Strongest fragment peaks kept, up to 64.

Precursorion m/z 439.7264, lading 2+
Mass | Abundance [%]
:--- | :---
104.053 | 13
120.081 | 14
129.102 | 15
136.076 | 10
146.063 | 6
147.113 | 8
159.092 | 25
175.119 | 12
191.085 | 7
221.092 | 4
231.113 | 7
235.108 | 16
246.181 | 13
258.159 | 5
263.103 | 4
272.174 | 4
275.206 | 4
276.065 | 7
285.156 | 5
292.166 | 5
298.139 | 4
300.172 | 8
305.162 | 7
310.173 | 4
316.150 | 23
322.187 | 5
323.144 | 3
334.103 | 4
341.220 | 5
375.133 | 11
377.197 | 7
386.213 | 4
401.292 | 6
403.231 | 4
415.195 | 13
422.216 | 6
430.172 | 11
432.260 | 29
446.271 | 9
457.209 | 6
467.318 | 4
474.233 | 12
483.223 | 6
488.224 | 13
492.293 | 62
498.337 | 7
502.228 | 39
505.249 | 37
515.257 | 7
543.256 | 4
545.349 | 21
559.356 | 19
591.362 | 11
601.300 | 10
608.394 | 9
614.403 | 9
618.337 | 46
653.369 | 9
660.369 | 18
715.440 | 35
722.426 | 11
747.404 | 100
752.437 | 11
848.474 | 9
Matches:
#1 MSDLWVK (99%)
Modified residues: none
Monoisotopic mass: 877.4368 Da
Error: +1.7 ppm
Bonds covered: 6 of 6
Precursor neutral mass: 877.438 Da
Assigned peaks: y1 (147.113), y2 (246.181), y3 (432.260), y4 (545.349), y5 (660.369), y6 (747.404), b3 (334.103), y1-H2O (129.102), a2 (191.085), internal SDL-H2O (298.139), internal SDL (316.150), internal DLW (415.195), internal SDLW (502.228), immonium M (104.053), immonium W (159.092)

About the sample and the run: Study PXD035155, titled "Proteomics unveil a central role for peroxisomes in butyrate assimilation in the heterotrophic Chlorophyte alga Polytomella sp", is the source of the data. Source species: Polytomella sp. SAG 198.80. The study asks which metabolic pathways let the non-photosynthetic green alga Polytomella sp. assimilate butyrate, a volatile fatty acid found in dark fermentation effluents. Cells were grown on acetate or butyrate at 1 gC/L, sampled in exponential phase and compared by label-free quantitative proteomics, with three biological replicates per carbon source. Total cell proteins stacked in 12% SDS-PAGE, in-gel trypsin digestion; nanoLC-MS/MS on Ultimate 3000 RSLCnano with C18 column (80 min gradient) and Q Exactive HF; label-free MS1 quantification. The sample: strain: SAG 198.80; material: cells; medium: HBP medium with butyrate (1 gC/L); time: exponential growth phase. Cleavage enzyme: trypsin. Instrument used: Q Exactive HF.